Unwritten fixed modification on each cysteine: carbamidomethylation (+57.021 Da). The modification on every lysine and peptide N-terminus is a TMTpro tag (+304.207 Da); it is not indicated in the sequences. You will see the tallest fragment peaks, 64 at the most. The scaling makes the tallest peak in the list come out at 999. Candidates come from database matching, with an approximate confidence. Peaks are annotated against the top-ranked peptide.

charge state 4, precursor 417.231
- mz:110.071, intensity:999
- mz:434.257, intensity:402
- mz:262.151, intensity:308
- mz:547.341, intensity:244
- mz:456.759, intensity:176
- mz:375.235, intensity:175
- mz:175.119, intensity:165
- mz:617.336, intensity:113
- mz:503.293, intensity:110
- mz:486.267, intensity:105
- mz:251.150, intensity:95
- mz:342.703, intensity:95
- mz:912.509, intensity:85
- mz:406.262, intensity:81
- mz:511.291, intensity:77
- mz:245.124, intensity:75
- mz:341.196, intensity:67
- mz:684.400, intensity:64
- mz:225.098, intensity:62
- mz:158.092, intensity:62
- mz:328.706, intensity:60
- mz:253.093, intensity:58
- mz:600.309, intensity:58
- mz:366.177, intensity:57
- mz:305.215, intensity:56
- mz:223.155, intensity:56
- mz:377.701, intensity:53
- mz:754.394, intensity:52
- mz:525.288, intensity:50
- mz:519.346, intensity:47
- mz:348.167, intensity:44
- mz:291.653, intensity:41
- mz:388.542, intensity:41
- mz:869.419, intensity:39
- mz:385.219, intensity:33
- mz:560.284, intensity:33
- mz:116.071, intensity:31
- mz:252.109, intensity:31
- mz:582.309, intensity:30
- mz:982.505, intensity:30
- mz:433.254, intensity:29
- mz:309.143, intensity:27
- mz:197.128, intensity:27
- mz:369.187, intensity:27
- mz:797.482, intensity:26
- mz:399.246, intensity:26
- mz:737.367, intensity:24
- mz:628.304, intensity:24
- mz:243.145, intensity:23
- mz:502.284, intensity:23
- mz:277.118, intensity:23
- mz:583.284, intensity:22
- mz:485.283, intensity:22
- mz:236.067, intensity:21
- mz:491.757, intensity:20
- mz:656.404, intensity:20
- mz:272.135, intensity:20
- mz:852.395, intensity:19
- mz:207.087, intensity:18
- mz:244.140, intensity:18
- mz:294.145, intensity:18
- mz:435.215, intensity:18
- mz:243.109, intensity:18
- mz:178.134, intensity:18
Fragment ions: imm(H) (110.071) | y1-NH3 (158.092) | y1 (175.119) | int(LH-CO) (223.155) | int(DH-CO) (225.098) | int(NQ) (243.109) | y4-H2O++ (243.145) | y2-H2O (244.140) | y2-NH3 (245.124) | int(LH) (251.150) | int(HN) (252.109) | int(DH) (253.093) | y2 (262.151) | cleaved tag (305.215) | b3++ (342.703) | int(HLD) (366.177) | y6-NH3++ (369.187) | y3 (375.235) | y6++ (377.701) | b7+++ (388.542) | b4++ (399.246) | a1 (406.262) | b1 (434.257) | y7++ (435.215) | b5++ (456.759) | y4-H2O (485.283) | y4-NH3 (486.267) | y8++ (491.757) | y4 (503.293) | a2 (519.346) | b6++ (525.288) | b2 (547.341) | y9++ (560.284) | b7++ (582.309) | y5-NH3 (600.309) | y5 (617.336) | a3 (656.404) | b3 (684.400) | y6-NH3 (737.367) | y6 (754.394) | b4 (797.482) | y7-NH3 (852.395) | y7 (869.419) | b5 (912.509) | y8 (982.505)
Peptide call: ELHLDHNQISR
Confidence: 0.99
Alternative assignments: n/a
PTMs: only the fixed ones
Theoretical neutral mass: 1664.8919 Da
Explained intensity: 88%
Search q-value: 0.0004
From protein: Fibromodulin (FMOD, Q06828)
Protein positions: 180-190
Taxon: Homo sapiens
Order not fixed by the main ion series: none

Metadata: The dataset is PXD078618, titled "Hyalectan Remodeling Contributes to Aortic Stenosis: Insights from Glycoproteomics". The sample was obtained from Homo sapiens. Cleaved with trypsin. Instrument: Orbitrap Ascend (fragmentation by HCD).